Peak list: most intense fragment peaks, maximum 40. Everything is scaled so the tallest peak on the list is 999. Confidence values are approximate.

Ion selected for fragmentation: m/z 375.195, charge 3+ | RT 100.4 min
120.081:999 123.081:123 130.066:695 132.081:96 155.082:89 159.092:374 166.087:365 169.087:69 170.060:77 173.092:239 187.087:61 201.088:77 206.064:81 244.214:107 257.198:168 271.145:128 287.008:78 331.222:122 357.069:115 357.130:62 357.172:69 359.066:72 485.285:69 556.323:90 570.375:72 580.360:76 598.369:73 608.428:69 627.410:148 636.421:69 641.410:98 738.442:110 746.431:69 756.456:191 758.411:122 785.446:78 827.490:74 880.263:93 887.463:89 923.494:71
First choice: AEARKIWCF
Certainty: 0.85
Close rivals: anything else [0.15]
Mods: none; Monoisotopic mass: 1122.5644 Da; Matched intensity: 39%; Bonds covered: 3 of 8; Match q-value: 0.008; From protein: Elongation factor 2 (EEF2, P13639); Protein positions: 644-652; Species: Homo sapiens; Observed mass: 1122.563 Da
Annotation: 166.087 -> y1, 923.494 -> y7, 201.088 -> b2, 556.323 -> b5, 173.092 -> a2, 485.285 -> internal EARK, 120.081 -> F immonium, 159.092 -> W immonium

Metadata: Biological source: Homo sapiens. Experimental condition: material: lung tumor tissue; clinical group: non-small cell lung carcinoma; extract: MHC class I immunoprecipitation (W6/32), eluted peptides. Digestion protocol: none (no protease). Instrument = orbitrap.